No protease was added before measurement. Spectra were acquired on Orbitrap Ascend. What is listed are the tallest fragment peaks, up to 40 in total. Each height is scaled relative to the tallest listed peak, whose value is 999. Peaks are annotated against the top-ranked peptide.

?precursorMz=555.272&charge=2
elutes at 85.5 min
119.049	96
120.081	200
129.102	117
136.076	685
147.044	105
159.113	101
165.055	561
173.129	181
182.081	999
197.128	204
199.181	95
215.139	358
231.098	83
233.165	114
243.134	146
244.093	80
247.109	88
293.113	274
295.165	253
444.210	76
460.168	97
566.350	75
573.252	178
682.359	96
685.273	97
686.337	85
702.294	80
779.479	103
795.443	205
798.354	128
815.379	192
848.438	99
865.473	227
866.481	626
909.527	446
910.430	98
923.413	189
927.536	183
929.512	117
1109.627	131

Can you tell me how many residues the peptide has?
A total of 9 residues.

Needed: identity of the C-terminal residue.
Y (tyrosine).

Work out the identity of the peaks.
| m/z | ion |
|---|---|
| 182.08 | y1 +Y |
| 295.17 | y2 +L |
| 215.14 | b2 +IT |
| 444.21 | b4 +DN |
| 573.25 | b5 +E |
| 686.34 | b6 +L |
| 815.38 | b7 +E |
| 197.13 | b2-H2O |
| 798.35 | b7-NH3 |
| 460.17 | internal TDNE |
| 136.08 | imm(Y) |

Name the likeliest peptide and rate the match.
1. ITDNELELY - high

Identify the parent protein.
Solute carrier family 12 member 2 (SLC12A2, P55011), residues 1134 to 1142.

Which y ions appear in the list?
y1 and y2.

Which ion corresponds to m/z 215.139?
The signal at m/z 215.139 is annotated b2: the first 2 residues (IT), charge 1+.

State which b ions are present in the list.
b2, b4, b5, b6 and b7.